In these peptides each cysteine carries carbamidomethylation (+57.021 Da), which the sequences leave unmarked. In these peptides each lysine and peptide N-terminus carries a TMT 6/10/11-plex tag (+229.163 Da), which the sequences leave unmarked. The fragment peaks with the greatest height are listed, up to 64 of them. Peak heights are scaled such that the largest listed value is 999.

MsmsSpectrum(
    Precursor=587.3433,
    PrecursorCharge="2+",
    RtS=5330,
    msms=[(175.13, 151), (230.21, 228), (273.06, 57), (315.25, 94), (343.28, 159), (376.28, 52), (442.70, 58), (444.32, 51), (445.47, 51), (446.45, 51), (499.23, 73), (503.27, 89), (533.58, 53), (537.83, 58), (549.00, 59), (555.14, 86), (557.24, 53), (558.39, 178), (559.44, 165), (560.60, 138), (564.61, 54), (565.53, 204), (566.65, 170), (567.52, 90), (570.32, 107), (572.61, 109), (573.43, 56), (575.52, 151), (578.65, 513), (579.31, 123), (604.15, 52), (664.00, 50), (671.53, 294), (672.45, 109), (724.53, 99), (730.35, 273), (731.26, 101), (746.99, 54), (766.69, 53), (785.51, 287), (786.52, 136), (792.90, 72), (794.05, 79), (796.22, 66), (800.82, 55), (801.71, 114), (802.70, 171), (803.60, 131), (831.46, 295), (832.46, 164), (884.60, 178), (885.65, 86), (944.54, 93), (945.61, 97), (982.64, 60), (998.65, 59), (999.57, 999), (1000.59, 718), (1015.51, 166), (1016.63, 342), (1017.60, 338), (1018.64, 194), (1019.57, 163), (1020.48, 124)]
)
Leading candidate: LTNLNVDR (confidence 0.99)
Mods: only the fixed ones
Monoisotopic mass: 1172.6716 Da
Backbone bonds with an ion: 7 of 7
Taxon: Homo sapiens
Peaks accounted for:
m/z 175.13: y1
m/z 503.27: y4
m/z 730.35: y6
m/z 831.46: y7
m/z 343.28: b1
m/z 444.32: b2
m/z 558.39: b3
m/z 671.53: b4
m/z 785.51: b5
m/z 884.60: b6
m/z 999.57: b7
m/z 273.06: y2-NH3
m/z 982.64: b7-NH3
m/z 315.25: a1
m/z 578.65: prec-H2O++
m/z 672.45: b4 iso1
m/z 731.26: y6 iso1
m/z 786.52: b5 iso1
m/z 832.46: y7 iso1
m/z 885.65: b6 iso1
m/z 1000.59: b7 iso1

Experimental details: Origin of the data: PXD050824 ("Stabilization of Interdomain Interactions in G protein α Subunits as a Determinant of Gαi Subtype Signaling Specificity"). The sample was taken from Homo sapiens. Peptides were produced with trypsin as the protease. Mass spectrometer Orbitrap Fusion, fragmentation CID. Fragment m/z values are accurate only to about 0.5.